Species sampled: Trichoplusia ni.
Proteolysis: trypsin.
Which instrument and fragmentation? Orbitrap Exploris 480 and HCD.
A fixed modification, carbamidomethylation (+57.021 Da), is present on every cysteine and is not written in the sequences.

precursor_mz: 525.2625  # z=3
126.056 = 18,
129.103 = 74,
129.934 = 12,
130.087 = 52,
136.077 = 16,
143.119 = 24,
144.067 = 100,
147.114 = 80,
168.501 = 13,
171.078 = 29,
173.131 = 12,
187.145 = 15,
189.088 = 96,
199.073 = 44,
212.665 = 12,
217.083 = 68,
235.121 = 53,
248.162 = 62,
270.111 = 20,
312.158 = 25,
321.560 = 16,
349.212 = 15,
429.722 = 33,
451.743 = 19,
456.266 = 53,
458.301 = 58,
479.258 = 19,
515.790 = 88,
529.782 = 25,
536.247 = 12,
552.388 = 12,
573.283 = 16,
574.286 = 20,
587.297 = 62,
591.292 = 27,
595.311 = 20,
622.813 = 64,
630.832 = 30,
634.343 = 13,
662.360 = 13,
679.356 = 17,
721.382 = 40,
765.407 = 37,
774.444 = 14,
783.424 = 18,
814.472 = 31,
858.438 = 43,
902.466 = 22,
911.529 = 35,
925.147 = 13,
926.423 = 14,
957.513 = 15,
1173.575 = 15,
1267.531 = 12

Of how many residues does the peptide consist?
Number of residues: 15.

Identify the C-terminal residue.
Lysine (K).

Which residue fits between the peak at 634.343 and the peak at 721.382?
Observed difference: 87.039. Matching residue: serine (S). Residue mass: 87.032.

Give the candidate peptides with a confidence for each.
DTLAN(+0.98)TVHSTVDATK (99%)

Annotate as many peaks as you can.
- 129.103: y1-H2O+
- 130.087: y1-NH3+
- 147.114: y1+
- 189.088: a2+
- 199.073: b2-H2O+
- 217.083: b2+
- 248.162: y2+
- 312.158: b3-H2O+
- 429.722: y8++
- 479.258: y9++
- 529.782: y10++
- 587.297: y11++
- 622.813: y12++
- 634.343: y6+
- 679.356: y13++
- 721.382: y7+
- 858.438: y8+
- 957.513: y9+
- 1173.575: y11+

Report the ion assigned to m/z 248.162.
Peak m/z 248.162 -> y2+: the last 2 residues (TK), charge 1+.

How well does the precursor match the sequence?
The error is +1.6 ppm relative to the theoretical m/z of 525.2617.

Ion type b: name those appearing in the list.
b2.